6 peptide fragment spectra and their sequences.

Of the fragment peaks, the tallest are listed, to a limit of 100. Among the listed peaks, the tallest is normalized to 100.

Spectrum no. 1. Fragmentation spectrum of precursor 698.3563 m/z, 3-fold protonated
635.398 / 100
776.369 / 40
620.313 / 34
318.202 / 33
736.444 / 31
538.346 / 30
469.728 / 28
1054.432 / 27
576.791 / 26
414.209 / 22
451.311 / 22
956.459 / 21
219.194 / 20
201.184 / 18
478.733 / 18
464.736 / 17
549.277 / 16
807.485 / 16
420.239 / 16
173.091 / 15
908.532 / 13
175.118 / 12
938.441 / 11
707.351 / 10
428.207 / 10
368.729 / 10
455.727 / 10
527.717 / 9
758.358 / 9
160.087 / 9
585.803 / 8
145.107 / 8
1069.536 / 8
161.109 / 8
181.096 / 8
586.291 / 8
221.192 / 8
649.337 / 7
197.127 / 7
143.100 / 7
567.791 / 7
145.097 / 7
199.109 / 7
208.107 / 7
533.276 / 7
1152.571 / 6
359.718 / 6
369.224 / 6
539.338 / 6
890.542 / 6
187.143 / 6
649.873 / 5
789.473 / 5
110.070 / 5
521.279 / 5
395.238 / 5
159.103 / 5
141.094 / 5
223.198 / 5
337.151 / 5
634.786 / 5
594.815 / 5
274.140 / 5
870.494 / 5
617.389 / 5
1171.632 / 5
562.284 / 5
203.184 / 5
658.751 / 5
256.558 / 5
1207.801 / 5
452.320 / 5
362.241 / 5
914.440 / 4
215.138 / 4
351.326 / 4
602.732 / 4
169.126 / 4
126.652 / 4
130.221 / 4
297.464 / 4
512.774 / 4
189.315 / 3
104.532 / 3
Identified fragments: 451.311 = y1 +K[iTRAQ8plex], 538.346 = y2 +S, 635.398 = y3 +P, 318.202 = y3 2+, 736.444 = y4 +T, 368.729 = y4 2+, 807.485 = y5 +A, 908.532 = y6 +T, 420.239 = b1 +[iTRAQ8plex]-D, 549.277 = b2 +E, 620.313 = b3 +A, 707.351 = b4 +S, 617.389 = y3-H2O, 359.718 = y4-H2O 2+, 789.473 = y5-H2O, 395.238 = y5-H2O 2+, 776.369 = b5-H3PO4, 1054.432 = b7-H2O, 521.279 = a2, 145.097 = TA-CO internal, 173.091 = TA internal, 187.143 = TL-CO internal, 197.127 = TL-H2O internal, 215.138 = TL internal, 274.140 = TAT internal
Best match: [iTRAQ8plex]-DEASS[Phospho]PTLTATPSK[iTRAQ8plex]
Match confidence: high, 95%
Close rivals: n/a
Termini: one end was not made by the enzyme

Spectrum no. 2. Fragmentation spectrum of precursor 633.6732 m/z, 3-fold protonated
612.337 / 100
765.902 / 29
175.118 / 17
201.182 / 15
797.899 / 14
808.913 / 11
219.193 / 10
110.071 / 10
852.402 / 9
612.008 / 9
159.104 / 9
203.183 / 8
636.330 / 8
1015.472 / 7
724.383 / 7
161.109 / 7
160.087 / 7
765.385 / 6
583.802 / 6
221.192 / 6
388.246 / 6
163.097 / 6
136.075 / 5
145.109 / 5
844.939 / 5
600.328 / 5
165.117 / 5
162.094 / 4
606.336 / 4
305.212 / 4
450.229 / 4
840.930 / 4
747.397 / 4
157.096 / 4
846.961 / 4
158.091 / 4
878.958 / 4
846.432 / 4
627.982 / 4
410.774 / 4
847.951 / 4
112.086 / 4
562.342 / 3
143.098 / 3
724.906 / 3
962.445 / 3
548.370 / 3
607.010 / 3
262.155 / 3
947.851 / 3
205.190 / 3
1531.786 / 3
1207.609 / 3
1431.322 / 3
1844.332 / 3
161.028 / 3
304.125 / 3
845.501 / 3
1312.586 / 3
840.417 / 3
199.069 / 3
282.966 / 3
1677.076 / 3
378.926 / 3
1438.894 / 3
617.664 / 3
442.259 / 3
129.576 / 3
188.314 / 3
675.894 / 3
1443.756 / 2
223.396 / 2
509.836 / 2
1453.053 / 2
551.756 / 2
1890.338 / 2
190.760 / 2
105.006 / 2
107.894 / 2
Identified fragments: 175.118 = y1 +R, 262.155 = y2 +S, 450.229 = y4 +TS, 636.330 = y6 +SV, 765.385 = y7 +Q[Deamidated], 852.402 = y8 +S, 1015.472 = y9 +Y, 724.383 = y10 2+ +K[iTRAQ8plex], 158.091 = y1-NH3, 612.337 = precursor-CH4SO 3+, 112.086 = imm(R-NH3), 136.075 = imm(Y), 305.212 = whole tag
Best match: [iTRAQ8plex]-M[Oxidation]K[iTRAQ8plex]YSQ[Deamidated]SVTSSR
Match confidence: high, 90%
Close rivals: n/a

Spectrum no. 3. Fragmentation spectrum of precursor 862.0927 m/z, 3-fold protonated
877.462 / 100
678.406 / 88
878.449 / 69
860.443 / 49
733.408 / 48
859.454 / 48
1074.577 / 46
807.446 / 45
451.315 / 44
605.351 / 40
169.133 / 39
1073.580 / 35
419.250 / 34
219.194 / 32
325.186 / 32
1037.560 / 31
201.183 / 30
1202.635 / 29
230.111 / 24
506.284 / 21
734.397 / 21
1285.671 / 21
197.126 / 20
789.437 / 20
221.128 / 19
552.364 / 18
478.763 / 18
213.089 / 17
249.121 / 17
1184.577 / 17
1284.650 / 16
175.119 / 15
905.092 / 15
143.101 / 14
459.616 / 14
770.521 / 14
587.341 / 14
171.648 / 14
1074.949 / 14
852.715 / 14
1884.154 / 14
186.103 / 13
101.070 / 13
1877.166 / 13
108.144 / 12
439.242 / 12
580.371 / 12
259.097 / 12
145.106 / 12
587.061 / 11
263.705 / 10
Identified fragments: 451.315 = y1 +K[iTRAQ8plex], 552.364 = y2 +T, 419.250 = b1 +[iTRAQ8plex]-N, 506.284 = b2 +S, 605.351 = b3 +V, 733.408 = b4 +Q, 877.462 = b6 +GS, 1073.580 = b8 +PV, 678.406 = y4-H3PO4, 807.446 = y5-H3PO4, 587.341 = b3-H2O, 859.454 = b6-H2O, 860.443 = b6-NH3, 169.133 = PV-CO internal, 197.126 = PV internal, 221.128 = TF-CO internal, 230.111 = QT internal, 249.121 = TF internal, 325.186 = PVQ internal, 101.070 = imm(Q), 1074.577 = b8 isotope
Best match: [iTRAQ8plex]-NSVQGSPVQTFTQEGS[Phospho]TK[iTRAQ8plex] picked at isotope +1
Match confidence: high, 95%
Close rivals: n/a

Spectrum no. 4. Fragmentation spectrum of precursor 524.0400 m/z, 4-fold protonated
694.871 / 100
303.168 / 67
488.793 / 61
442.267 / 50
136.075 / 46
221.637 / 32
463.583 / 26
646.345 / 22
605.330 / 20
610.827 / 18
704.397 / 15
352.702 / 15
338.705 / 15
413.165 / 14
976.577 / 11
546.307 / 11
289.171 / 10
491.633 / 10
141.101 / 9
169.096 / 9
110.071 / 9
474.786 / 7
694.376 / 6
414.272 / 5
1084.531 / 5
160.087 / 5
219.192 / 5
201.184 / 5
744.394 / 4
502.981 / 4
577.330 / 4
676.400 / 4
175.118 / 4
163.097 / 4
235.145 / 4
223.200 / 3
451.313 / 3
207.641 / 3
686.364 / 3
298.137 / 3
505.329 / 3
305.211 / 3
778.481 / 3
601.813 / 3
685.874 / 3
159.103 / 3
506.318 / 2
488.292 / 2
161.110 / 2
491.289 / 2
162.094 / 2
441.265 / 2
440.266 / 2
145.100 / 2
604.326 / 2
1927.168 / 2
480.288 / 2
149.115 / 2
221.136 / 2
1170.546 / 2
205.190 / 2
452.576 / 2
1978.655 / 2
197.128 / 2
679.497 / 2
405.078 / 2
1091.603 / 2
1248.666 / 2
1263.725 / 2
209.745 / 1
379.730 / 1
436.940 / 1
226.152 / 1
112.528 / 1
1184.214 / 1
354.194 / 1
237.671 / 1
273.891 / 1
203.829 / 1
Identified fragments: 175.118 = y1 +R, 778.481 = y5, 440.266 = y6 2+ +T, 976.577 = y7 +P, 488.793 = y7 2+, 1091.603 = y8 +D, 546.307 = y8 2+, 610.827 = y9 2+ +E, 646.345 = y10 2+ +A, 694.871 = y11 2+ +P, 463.583 = y11 3+, 442.267 = b1 +[iTRAQ8plex]-H, 221.637 = b1 2+, 605.330 = b2 +Y, 303.168 = b2 2+, 704.397 = b3 +V, 352.702 = b3 2+, 686.364 = y11-NH3 2+, 414.272 = a1, 577.330 = a2, 676.400 = a3, 141.101 = PA-CO internal, 169.096 = PA internal, 197.128 = VP internal, 298.137 = PAE internal, 413.165 = PAED internal, 110.071 = imm(H), 136.075 = imm(Y), 305.211 = whole tag
Best match: [iTRAQ8plex]-HYVPAEDPTGGGK[iTRAQ8plex]R picked at isotope +1
Match confidence: very high, 99%
Close rivals: n/a

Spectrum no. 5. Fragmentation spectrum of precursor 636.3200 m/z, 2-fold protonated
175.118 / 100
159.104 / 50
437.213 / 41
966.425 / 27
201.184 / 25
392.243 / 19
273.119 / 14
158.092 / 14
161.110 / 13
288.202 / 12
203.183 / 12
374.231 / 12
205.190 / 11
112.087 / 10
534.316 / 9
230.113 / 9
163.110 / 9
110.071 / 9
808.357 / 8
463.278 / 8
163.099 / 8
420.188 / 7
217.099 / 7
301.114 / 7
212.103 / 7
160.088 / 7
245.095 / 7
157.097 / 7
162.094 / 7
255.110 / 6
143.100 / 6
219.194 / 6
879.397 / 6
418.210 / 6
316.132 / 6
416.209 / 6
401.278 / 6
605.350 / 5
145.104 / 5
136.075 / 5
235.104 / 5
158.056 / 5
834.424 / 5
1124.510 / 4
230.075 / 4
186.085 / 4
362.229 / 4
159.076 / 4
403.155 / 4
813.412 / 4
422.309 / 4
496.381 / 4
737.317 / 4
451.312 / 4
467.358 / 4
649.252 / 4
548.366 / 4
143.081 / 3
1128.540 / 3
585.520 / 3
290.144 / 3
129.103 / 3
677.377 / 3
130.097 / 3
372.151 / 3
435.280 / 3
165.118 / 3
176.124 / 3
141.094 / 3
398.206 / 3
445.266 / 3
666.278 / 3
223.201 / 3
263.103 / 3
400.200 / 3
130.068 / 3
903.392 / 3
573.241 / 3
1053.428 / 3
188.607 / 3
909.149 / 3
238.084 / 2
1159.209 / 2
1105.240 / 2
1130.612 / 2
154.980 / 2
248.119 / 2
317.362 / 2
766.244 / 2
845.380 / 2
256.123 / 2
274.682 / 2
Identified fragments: 175.118 = y1 +R, 290.144 = y2 +D, 437.213 = y3 +F, 666.278 = y5 +ND, 737.317 = y6 +A, 808.357 = y7 +A, 879.397 = y8 +A, 392.243 = b1 +[iTRAQ8plex]-S, 463.278 = b2 +A, 534.316 = b3 +A, 605.350 = b4 +A, 834.424 = b6 +ND, 158.092 = y1-NH3, 273.119 = y2-NH3, 420.188 = y3-NH3, 649.252 = y5-NH3, 445.266 = b2-H2O, 435.280 = a2, 301.114 = AND internal, 372.151 = AAND internal, 112.087 = imm(R-NH3)
Best match: [iTRAQ8plex]-SAAANDFDR picked at isotope +1
Match confidence: very high, 99%
Close rivals: n/a

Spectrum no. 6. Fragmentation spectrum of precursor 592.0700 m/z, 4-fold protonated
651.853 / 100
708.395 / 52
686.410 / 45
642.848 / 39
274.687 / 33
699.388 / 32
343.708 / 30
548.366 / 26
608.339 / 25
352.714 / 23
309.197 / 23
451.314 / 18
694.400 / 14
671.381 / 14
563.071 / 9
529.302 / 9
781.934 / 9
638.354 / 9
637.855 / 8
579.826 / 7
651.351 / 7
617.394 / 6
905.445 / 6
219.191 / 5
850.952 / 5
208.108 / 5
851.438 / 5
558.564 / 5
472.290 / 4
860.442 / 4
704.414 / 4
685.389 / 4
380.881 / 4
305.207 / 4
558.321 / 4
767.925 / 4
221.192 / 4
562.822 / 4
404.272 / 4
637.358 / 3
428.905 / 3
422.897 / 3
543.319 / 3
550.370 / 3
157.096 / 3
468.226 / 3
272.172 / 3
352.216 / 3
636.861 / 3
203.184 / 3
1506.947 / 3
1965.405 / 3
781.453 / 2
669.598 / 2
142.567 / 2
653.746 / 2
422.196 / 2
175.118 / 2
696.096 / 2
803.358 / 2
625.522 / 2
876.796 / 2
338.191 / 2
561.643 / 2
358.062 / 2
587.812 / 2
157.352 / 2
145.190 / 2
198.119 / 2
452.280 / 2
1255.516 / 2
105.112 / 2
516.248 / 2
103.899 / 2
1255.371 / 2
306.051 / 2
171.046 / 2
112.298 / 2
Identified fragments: 451.314 = y1 +K[iTRAQ8plex], 548.366 = y2 +P, 274.687 = y2 2+, 529.302 = b8 2+, 579.826 = b9 2+ +T, 608.339 = b10 2+ +G, 651.853 = b11 2+ +S, 708.395 = b12 2+ +L, 781.934 = b13 2+ +F, 617.394 = y3-H3PO4, 309.197 = y3-H3PO4 2+, 704.414 = y4-H3PO4, 352.714 = y4-H3PO4 2+, 642.848 = b11-H2O 2+, 699.388 = b12-H2O 2+
Best match: [iTRAQ8plex]-VSRPAGNATGSLFSS[Phospho]PK[iTRAQ8plex] picked at isotope +1
Match confidence: high, 95%
Close rivals: n/a

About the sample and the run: Sample from Phaeodactylum tricornutum. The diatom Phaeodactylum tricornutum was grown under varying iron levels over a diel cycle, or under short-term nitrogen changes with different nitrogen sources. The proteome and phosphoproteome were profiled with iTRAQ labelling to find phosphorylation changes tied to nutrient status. Sample details: material: cells. Enzyme used for proteolysis: trypsin. Measured on LTQ Orbitrap Velos.